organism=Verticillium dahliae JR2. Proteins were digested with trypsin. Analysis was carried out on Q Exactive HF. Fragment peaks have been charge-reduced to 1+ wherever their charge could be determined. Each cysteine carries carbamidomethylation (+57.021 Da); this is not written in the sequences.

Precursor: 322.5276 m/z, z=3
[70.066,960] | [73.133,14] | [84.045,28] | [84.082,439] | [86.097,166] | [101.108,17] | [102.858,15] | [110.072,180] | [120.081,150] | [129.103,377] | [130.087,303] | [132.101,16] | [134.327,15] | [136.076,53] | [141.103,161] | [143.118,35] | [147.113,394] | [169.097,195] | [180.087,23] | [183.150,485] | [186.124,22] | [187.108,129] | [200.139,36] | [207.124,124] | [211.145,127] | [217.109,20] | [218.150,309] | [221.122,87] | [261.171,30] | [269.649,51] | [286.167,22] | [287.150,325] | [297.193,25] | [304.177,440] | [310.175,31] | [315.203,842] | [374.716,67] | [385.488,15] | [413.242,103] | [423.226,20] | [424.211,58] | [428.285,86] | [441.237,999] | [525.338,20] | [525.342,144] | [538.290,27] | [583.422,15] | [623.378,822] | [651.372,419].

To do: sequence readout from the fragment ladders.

With a charge of 3+, the precursor at m/z 322.5276 amounts to 964.561 Da as a neutral molecule.

Beginning at water plus a proton (19.018), read the y ions from the C-terminus:
y1 147.113: +128.095 = K
y2 218.150: +71.037 = A
y3 315.203: +97.053 = P
y4 428.285: +113.082 = L/I
y5 525.338: +97.053 = P
How far from the last y ion to MH+? 440.23 = an unresolved gap

Series: b; read from: N-terminus; start: a proton (1.007):
b2 304.177: +303.170 = a gap that may be F + R (this step gives no order)
b3 441.237: +137.060 = H
b4 538.290: +97.053 = P
b5 651.372: +113.082 = L/I
Last b -> MH+ - H2O (whole peptide): 296.19 = an unresolved gap

Result: {303.170}HPLPAK, incomplete where a mass is shown. L is written for L/I.

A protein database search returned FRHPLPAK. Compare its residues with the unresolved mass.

FR weighs 303.170, for the gap of 303.170.
The peptide's calculated mass is 964.561 Da.

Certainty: very strong
Peaks accounted for: 441.24 = b3; 70.07 = P immonium; 315.20 = y3; 623.38 = a5; 183.15 = int PL-CO; 304.18 = b2; 84.08 = K-NH3 immonium; 651.37 = b5; 147.11 = y1; 129.10 = y1-H2O; 287.15 = b2-NH3; 218.15 = y2; 130.09 = y1-NH3; 169.10 = int PA; 110.07 = H immonium; 86.10 = L/I immonium; 141.10 = int PA-CO; 120.08 = F immonium; 211.15 = int PL; 413.24 = a3; 221.12 = b3 2+; 428.29 = y4; 374.72 = b6 2+; 424.21 = b3-NH3; 269.65 = b4 2+; 200.14 = y2-H2O; 538.29 = b4; 297.19 = y3-H2O; 286.17 = b2-H2O; 423.23 = b3-H2O; 525.34 = y5; 101.11 = K immonium